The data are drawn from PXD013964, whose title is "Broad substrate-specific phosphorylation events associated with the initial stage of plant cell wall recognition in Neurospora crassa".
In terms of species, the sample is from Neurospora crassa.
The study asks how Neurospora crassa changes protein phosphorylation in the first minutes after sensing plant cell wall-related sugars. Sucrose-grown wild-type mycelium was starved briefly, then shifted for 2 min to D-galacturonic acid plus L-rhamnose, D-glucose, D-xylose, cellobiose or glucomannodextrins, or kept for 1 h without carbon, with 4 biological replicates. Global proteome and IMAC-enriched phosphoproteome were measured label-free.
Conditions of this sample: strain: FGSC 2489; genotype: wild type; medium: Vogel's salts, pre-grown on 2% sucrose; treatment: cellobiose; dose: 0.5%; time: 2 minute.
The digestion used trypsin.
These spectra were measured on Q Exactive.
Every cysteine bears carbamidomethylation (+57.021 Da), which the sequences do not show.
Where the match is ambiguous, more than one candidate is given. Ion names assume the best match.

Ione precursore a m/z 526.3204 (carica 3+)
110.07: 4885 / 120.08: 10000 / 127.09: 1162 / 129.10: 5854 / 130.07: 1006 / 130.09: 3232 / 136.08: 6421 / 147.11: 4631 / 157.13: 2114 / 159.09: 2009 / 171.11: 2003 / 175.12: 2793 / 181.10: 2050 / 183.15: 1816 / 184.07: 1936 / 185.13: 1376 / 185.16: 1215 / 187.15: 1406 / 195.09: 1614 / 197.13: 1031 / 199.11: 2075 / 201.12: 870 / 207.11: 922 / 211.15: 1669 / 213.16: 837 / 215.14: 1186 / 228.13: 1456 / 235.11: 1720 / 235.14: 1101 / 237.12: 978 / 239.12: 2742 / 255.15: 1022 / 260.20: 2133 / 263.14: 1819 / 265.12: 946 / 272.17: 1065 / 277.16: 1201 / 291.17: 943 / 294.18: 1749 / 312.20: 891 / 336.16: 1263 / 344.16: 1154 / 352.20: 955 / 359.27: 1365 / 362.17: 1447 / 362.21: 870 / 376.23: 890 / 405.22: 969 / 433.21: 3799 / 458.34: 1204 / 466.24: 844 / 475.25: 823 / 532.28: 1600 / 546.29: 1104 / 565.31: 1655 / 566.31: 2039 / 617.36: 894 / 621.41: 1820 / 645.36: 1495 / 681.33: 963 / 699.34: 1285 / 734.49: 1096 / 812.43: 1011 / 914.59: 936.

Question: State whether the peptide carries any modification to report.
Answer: Negative.

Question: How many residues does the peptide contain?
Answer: 14 amino acid residues.

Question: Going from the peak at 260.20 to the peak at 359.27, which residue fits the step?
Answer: That is a gap of 99.07, so it matches valine (V) (residue mass 99.07).

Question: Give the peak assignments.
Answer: 147.11: y1, 260.20: y2, 359.27: y3, 458.34: y4, 621.41: y5, 734.49: y6, 211.15: b2, 312.20: b3, 475.25: b4, 546.29: b5, 645.36: b6, 129.10: y1-H2O, 130.09: y1-NH3, 914.59: y8-H2O, 294.18: b3-H2O, 183.15: a2, 336.16: TYA internal, 344.16: PTY-H2O internal, 362.17: PTY internal, 362.21: YVV internal, 376.23: IYV internal, 433.21: PTYA internal, 532.28: PTYAV internal, 136.08: Y immonium

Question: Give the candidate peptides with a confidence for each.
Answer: LPTYAVPTIYVVLK (fairly high)

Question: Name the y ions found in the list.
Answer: y1, y2, y3, y4, y5 and y6.

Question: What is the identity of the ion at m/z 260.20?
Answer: The peak at m/z 260.20 is assigned to y2, which represents the last 2 residues (LK), charge 1+.

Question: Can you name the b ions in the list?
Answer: b2, b3, b4, b5 and b6.

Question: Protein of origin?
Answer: Alpha-aminoadipate reductase (lys-3, Q1K933), residues 582 to 595.